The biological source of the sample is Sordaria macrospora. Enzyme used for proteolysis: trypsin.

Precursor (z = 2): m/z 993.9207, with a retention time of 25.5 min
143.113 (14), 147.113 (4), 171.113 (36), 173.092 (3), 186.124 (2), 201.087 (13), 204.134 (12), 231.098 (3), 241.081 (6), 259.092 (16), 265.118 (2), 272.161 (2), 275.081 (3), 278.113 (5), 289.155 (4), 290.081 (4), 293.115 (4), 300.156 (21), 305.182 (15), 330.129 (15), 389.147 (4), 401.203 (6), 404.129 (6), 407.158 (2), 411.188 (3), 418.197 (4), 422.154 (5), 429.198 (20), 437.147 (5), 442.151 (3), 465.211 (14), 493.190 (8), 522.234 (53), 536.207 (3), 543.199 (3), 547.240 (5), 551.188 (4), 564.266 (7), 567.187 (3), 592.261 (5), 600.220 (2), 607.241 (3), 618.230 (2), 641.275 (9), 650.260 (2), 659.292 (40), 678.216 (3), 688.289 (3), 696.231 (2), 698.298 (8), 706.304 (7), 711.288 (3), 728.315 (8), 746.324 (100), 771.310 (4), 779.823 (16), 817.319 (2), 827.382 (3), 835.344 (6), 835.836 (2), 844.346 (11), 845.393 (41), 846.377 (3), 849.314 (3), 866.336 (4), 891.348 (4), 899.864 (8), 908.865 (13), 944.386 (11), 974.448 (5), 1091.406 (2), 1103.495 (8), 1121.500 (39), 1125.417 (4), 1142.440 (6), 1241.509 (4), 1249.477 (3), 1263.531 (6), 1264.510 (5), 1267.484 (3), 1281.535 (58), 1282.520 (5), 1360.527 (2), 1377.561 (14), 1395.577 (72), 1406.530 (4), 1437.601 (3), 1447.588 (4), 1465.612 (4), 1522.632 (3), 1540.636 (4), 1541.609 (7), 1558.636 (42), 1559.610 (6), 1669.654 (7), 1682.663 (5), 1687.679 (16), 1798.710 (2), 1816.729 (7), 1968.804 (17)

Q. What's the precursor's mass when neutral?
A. Result 1985.827 Da; calc: (m/z − 1.00728) × 2.

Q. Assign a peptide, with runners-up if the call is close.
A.
* VAEEYNC(+57.02)EFVSHGC(+57.02)TGK (0.99)

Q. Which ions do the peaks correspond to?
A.
  147.113 y1
  204.134 y2
  305.182 y3
  465.211 y4
  522.234 y5
  659.292 y6
  746.324 y7
  845.393 y8
  1121.500 y10
  1281.535 y11
  641.275 y11^2+
  1395.577 y12
  698.298 y12^2+
  1558.636 y13
  779.823 y13^2+
  1687.679 y14
  844.346 y14^2+
  1816.729 y15
  908.865 y15^2+
  944.386 y16^2+
  171.113 b2
  300.156 b3
  429.198 b4
  592.261 b5
  706.304 b6
  866.336 b7
  1142.440 b9
  1241.509 b10
  1465.612 b12
  1522.632 b13
  1682.663 b14
  186.124 y2-H2O
  728.315 y7-H2O
  827.382 y8-H2O
  974.448 y9-H2O
  1103.495 y10-H2O
  1263.531 y11-H2O
  1264.510 y11-NH3
  1377.561 y12-H2O
  1540.636 y13-H2O
  1541.609 y13-NH3
  771.310 y13-NH3^2+
  835.344 y14-H2O^2+
  835.836 y14-NH3^2+
  1798.710 y15-H2O
  899.864 y15-H2O^2+
  411.188 b4-H2O
  688.289 b6-H2O
  849.314 b7-NH3
  1125.417 b9-NH3
  1447.588 b12-H2O
  272.161 a3
  401.203 a4
  564.266 a5
  1437.601 a12
  173.092 int(AE-CO)
  201.087 int(AE)
  231.098 int(EE-CO)
  241.081 int(EE-H2O)
  259.092 int(EE)
  265.118 int(EY-CO)
  275.081 int(NC(+57.02))
  278.113 int(YN)
  290.081 int(C(+57.02)E)
  293.115 int(EY)
  330.129 int(AEE)
  389.147 int(EYN-H2O)
  407.158 int(EYN)
  422.154 int(EEY)
  437.147 int(C(+57.02)EF)
  442.151 int(SHGC(+57.02))
  493.190 int(AEEY)
  551.188 int(NC(+57.02)EF)
  567.187 int(EYNC(+57.02))

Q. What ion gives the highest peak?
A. The ion y7 gives the peak at m/z 746.324; it corresponds to the last 7 residues (SHGCTGK), charge 1+.

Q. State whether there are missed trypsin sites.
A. No missed cleavages.

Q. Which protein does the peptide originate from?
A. Argininosuccinate synthase (SMACR_05724, A0A8S9A3T6), residues 110 to 126.

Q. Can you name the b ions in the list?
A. b2, b3, b4, b5, b6, b7, b9, b10, b12, b13 and b14.